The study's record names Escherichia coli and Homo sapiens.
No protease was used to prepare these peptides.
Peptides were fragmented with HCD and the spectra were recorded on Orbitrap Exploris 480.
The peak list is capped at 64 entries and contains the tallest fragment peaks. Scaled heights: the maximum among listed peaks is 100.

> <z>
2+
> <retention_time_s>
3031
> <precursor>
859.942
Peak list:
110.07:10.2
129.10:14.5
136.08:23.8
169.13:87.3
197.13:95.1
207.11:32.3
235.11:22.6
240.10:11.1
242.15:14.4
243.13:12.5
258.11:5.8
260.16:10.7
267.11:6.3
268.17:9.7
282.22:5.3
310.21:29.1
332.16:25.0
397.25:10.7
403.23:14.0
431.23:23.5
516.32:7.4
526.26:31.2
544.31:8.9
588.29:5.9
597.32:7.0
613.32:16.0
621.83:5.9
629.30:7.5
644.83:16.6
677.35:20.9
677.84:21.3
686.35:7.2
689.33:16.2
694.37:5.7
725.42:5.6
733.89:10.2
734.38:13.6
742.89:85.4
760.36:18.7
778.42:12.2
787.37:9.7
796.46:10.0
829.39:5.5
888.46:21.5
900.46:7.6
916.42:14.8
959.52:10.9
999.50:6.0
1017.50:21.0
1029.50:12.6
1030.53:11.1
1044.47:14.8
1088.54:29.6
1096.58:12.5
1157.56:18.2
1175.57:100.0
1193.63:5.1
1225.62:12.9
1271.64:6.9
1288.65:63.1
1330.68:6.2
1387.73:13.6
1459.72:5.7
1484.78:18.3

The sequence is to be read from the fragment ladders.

Precursor at m/z 859.942 and 2+, hence neutral mass 1717.869 Da.

The y series goes from the C-terminus, and its starting value is water plus a proton (19.018):
y2 260.16: +241.14 = a mass that would fit L/I + Q
y4 526.26: +266.10 = a mass that would fit E + H
y5 689.33: +163.07 = Y
y6 760.36: +71.03 = A
y7 888.46: +128.10 = K
y8 1017.50: +129.04 = E
y9 1088.54: +71.04 = A
y10 1175.57: +87.03 = S
y11 1288.65: +113.08 = L/I
y12 1387.73: +99.08 = V
y13 1484.78: +97.05 = P
From the last y ion to the intact peptide (MH+): 234.10 = a mass that would fit A + Y, or F + S, or H + P

From a start of one proton (1.007), the b ions read from the N-terminal end:
b2 235.11: +234.10 = a mass that would fit A + Y, or F + S, or H + P
b3 332.16: +97.05 = P
b4 431.23: +99.07 = V
b5 544.31: +113.08 = L/I
b? 959.52: +415.21 = an unresolved gap
b? 1330.68: +371.16 = an unresolved gap
b? 1459.72: +129.04 = E
MH+ minus water minus the last b ion: 241.15 = a mass that would fit L/I + Q

The complement of y 526.26 lies 137.06 from b 1330.68: H

Putting the steps together: <gap 234.10>PVLSAEKAYHE<gap 241.14>. This is not a full sequence. Each L may be isoleucine.

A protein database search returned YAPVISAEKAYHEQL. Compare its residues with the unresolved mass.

234.10 = YA (calculated 234.100)
241.14 = QL (calculated 241.143)
The peptide's calculated mass is 1717.868 Da.

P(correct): 99%
Interpreted peaks: imm. H (110.07), imm. Y (136.08), int. PV-CO (169.13), int. PV (197.13), a2 (207.11), b2 (235.11), int. EQ-H2O (240.10), y2-H2O (242.15), y2-NH3 (243.13), int. EQ (258.11), y2 (260.16), int. HE (267.11), int. APV (268.17), int. PVI (310.21), b3 (332.16), int. PVIS (397.25), a4 (403.23), b4 (431.23), a5 (516.32), y4 (526.26), b5 (544.31), y10^2 (588.29), int. PVISAE (597.32), y11^2 (644.83), y5 (689.33), y12^2 (694.37), y13-H2O^2 (733.89), y13-NH3^2 (734.38), y13^2 (742.89), y6 (760.36), y14^2 (778.42), y7 (888.46), b9 (959.52), y8 (1017.50), y9 (1088.54), y10-H2O (1157.56), y10 (1175.57), y11 (1288.65), b12 (1330.68), y12 (1387.73), b13 (1459.72), y13 (1484.78)